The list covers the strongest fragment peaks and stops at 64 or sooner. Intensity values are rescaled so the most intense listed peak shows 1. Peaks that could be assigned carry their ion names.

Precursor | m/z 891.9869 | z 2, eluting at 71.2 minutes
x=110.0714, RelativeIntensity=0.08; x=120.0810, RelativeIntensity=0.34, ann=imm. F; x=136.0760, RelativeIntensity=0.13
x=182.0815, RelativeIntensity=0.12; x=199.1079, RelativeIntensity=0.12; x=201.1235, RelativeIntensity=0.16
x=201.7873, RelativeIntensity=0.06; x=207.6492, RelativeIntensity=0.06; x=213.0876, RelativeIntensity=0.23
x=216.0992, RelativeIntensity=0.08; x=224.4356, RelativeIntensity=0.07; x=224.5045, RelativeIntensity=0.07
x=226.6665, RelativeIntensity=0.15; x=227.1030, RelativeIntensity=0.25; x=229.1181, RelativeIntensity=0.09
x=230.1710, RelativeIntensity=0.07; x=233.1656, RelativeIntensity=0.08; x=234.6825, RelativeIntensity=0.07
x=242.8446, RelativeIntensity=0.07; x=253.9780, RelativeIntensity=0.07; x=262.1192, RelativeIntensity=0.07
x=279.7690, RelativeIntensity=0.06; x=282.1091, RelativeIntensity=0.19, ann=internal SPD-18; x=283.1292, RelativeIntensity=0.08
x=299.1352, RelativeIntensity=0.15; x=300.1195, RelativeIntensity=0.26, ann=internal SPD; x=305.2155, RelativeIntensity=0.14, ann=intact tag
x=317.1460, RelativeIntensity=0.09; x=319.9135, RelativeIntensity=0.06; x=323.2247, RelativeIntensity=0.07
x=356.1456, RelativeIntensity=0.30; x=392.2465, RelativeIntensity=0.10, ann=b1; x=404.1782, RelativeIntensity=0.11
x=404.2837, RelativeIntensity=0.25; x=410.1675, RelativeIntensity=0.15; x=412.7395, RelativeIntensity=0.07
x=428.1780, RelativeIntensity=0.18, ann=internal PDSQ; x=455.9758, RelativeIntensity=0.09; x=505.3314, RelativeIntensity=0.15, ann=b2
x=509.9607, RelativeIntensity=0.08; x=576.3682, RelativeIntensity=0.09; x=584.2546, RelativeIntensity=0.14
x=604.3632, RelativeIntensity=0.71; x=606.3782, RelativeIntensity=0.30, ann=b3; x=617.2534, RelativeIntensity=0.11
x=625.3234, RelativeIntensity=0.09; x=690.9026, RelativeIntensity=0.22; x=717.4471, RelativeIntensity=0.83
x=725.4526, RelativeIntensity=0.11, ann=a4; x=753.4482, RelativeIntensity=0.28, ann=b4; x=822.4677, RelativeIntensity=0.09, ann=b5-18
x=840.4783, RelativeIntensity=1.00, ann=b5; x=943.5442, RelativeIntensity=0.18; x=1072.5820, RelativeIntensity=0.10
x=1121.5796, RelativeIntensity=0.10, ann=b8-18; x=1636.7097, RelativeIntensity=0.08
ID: (tmtpro)-SLTFSPDSQLLVTA
Probability: 0.60

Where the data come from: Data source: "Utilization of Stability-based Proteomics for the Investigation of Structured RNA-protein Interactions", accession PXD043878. Taxon: Homo sapiens. Sample conditions: strain: LNCaP; material: nuclear lysate. Protease: trypsin. Fragmentation by HCD; spectra measured on Orbitrap Exploris 480.